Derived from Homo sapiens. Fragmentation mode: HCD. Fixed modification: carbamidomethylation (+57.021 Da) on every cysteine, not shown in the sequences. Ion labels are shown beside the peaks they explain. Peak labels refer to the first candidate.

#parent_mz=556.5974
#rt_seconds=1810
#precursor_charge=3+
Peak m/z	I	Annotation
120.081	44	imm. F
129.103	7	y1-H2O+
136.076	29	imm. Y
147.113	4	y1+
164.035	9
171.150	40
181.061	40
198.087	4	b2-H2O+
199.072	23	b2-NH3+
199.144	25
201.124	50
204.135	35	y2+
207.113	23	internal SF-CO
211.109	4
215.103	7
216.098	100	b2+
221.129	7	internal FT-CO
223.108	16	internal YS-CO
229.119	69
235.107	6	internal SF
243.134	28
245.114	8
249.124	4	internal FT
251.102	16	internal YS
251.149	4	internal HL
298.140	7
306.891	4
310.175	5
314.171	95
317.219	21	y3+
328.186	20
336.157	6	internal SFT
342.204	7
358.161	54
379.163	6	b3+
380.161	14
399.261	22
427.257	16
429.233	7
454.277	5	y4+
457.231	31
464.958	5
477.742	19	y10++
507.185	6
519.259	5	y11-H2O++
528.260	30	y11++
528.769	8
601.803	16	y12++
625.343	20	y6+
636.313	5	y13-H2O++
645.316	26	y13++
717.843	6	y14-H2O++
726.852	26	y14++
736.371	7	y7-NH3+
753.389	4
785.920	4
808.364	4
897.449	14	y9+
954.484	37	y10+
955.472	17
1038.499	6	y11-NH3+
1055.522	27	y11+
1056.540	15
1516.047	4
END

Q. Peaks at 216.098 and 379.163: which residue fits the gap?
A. A difference of 163.065 is observed; it matches tyrosine (Y), residue mass 163.063.

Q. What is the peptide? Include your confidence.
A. SQYSFTGGSQGNHLGK [99%]